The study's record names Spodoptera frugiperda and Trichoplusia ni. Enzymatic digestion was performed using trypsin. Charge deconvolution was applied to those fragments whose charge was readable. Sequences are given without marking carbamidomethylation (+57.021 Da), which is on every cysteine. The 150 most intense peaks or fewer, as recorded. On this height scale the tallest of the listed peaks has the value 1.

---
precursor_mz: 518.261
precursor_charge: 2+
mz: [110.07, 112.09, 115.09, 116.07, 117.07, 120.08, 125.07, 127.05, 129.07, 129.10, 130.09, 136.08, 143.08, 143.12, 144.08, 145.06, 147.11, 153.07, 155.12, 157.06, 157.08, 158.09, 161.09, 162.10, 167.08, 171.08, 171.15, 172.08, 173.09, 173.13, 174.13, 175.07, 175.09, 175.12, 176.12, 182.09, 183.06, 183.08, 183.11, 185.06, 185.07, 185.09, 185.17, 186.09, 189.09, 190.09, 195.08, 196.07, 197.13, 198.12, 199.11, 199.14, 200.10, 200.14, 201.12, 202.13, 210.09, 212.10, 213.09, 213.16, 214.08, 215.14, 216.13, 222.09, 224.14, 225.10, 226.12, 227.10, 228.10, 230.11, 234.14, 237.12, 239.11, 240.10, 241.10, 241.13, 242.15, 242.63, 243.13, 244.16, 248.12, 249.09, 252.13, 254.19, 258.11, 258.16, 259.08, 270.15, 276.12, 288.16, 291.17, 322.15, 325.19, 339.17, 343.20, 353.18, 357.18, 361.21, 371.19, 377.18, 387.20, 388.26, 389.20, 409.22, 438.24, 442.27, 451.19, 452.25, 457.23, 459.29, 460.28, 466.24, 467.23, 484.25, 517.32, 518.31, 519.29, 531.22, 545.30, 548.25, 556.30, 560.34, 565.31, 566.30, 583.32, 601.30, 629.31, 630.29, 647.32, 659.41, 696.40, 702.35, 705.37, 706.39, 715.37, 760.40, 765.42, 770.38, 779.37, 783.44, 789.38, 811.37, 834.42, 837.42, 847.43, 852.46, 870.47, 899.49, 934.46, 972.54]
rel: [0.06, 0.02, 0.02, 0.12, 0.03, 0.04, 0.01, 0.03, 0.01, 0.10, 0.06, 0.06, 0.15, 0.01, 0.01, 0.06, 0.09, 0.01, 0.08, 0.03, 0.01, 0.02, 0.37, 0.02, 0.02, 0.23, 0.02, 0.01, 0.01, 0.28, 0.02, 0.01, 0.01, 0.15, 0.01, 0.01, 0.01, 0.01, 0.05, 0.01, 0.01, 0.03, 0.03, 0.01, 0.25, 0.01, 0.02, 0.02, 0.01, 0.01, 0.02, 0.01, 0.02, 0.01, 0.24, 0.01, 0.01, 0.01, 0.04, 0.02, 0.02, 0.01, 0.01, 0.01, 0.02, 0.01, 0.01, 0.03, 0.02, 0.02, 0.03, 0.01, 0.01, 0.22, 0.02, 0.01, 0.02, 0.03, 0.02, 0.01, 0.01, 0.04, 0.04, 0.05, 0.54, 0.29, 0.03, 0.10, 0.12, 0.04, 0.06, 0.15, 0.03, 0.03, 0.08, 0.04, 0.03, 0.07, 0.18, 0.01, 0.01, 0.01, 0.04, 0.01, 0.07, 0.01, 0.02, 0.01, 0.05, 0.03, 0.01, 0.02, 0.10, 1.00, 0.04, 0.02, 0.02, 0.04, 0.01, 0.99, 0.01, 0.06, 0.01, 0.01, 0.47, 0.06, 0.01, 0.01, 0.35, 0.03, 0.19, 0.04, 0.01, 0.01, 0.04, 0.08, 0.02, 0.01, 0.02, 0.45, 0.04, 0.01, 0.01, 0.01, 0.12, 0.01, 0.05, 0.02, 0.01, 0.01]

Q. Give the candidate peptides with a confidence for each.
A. TSSIVPEM[Oxidation]R
Confidence: very high, 99%
Close rivals: -

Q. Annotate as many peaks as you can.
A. y1 at 175.12 | y2 at 322.15 | y3 at 451.19 | y4 at 548.25 | y5 at 647.32 | y6 at 760.40 | y7 at 847.43 | y8 at 934.46 | b2 at 189.09 | b3 at 276.12 | b4 at 389.20 | y1-NH3 at 158.09 | y2-CH4SO at 258.16 | y3-CH4SO at 387.20 | y4-CH4SO at 484.25 | y4-NH3 at 531.22 | y5-CH4SO at 583.32 | y5-H2O at 629.31 | y5-NH3 at 630.29 | y6-CH4SO at 696.40 | y7-CH4SO at 783.44 | y8-CH4SO at 870.47 | b2-H2O at 171.08 | b3-H2O at 258.11 | b4-H2O at 371.19 | a2 at 161.09 | a3 at 248.12 | a4 at 361.21 | internal-SSI-H2O at 270.15 | internal-SSI at 288.16 | R-NH3 immonium at 112.09 | a2 iso1 at 162.10 | b2-H2O iso1 at 172.08 | y1 iso1 at 176.12 | b2 iso1 at 190.09